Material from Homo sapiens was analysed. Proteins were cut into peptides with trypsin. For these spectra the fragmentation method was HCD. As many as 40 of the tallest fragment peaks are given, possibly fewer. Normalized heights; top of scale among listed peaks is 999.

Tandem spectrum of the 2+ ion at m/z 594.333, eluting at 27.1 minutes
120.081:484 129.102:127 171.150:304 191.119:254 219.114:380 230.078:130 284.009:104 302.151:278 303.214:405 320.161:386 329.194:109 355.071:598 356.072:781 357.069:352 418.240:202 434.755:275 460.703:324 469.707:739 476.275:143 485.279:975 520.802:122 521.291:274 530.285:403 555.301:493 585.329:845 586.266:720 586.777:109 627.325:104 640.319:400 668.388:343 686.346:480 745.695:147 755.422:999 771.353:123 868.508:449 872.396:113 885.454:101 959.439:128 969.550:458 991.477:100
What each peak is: 303.214 y2, 418.240 y3, 555.301 y4, 668.388 y5, 755.422 y6, 868.508 y7, 434.755 y7^2+, 969.550 y8, 485.279 y8^2+, 520.802 y9^2+, 219.114 b2, 320.161 b3, 885.454 b8, 129.102 y1-18, 476.275 y8-18^2+, 302.151 b3-18, 191.119 a2, 585.329 p-18^2+, 120.081 imm. F
Best candidate: FATLSLHDRK (0.99)
Formula: C53H86N16O15
Share of listed intensity explained: 54%
Cleavages seen: 8 of 9
Taxon: Homo sapiens
Residues whose order the peaks leave open: R9-K10